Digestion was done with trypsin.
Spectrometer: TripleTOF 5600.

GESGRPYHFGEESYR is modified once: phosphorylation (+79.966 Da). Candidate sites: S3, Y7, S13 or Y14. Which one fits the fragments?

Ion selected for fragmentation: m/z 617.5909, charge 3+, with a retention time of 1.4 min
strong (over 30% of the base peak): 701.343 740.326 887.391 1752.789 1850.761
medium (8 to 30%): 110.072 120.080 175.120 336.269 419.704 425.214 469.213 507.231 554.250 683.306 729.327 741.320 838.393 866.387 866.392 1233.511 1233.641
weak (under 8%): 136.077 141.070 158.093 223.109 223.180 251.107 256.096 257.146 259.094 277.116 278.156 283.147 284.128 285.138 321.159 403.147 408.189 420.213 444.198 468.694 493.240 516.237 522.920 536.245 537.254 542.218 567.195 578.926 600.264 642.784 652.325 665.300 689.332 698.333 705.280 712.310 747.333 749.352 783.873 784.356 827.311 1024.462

site: S3 | peptide: GES[+79.9663]GRPYHFGEESYR. b5 at 567.195, y10++ at 642.784 and y12++ at 749.352 will fit S3 but will not fit Y7. With the modification on S3 there is a fit to y3 at 425.214, y6 at 740.326 and y7 at 887.391; with it on S13 there is not. Fits S3, not Y14: y3 at 425.214, y6 at 740.326 and y7 at 887.391.

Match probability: 0.99
Peaks accounted for: precursor = 1850.76, y6 = 740.33, y7 = 887.39, Imm-H = 110.07, b7-H3PO4 = 729.33, y3 = 425.21, y5 = 683.31, b5-H3PO4 = 469.21, y4 = 554.25, Imm-F = 120.08, b8-H3PO4 = 866.39, y1 = 175.12, b9-H3PO4++ = 507.23, y10++ = 642.78, b5 = 567.20, Imm-Y = 136.08, y1-NH3 = 158.09, y5-H2O = 665.30, y4-H2O = 536.25, b11-H3PO4++ = 600.26, y11-NH3++ = 712.31, y3-NH3 = 408.19, y8 = 1024.46, y2-NH3 = 321.16, y12++ = 749.35, b7 = 827.31, y7++ = 444.20, y13-H3PO4++ = 783.87, b3-H3PO4 = 256.10, internal EE = 259.09, internal GEES = 403.15